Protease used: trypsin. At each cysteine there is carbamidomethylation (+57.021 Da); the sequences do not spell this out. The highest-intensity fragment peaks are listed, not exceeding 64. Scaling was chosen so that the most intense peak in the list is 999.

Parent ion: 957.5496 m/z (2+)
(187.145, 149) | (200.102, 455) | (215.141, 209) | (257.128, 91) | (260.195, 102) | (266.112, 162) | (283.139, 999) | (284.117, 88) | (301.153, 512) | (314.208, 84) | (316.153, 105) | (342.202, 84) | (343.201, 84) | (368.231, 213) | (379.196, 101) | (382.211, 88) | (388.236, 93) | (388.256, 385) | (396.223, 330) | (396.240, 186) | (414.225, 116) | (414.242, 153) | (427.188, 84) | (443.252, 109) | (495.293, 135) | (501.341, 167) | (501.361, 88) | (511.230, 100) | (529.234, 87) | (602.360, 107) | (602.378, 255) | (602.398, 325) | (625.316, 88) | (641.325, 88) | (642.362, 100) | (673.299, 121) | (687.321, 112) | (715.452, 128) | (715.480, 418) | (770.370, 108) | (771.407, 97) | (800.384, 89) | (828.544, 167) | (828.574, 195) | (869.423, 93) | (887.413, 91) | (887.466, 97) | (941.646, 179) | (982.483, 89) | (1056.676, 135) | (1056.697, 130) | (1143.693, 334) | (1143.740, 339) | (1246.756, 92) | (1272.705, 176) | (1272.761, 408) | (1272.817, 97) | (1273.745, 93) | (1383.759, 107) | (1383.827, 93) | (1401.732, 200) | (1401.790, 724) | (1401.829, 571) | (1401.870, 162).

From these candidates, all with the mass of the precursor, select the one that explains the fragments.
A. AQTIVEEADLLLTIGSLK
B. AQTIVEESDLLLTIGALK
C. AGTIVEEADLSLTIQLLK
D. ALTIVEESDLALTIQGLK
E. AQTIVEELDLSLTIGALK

B, peptide AQTIVEESDLLLTIGALK. b and y ion matches: 7 for A, 14 for B, 6 for C, 1 for D and 11 for E.

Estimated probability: 0.99
Fragment annotation:
* 187.145 = int TI-CO
* 200.102 = b2
* 215.141 = int TI
* 260.195 = y2
* 283.139 = b3-H2O
* 301.153 = b3
* 314.208 = y3-NH3
* 316.153 = int SDL
* 342.202 = int IVE
* 343.201 = int QTI
* 388.256 = y4
* 396.223 = b4-H2O
* 414.242 = b4
* 443.252 = int TIVE
* 495.293 = b5-H2O
* 501.341 = y5
* 602.378 = y6
* 625.316 = b6-NH3
* 715.480 = y7
* 828.544 = y8
* 941.646 = y9
* 1056.676 = y10
* 1143.693 = y11
* 1272.761 = y12
* 1383.759 = y13-H2O
* 1401.790 = y13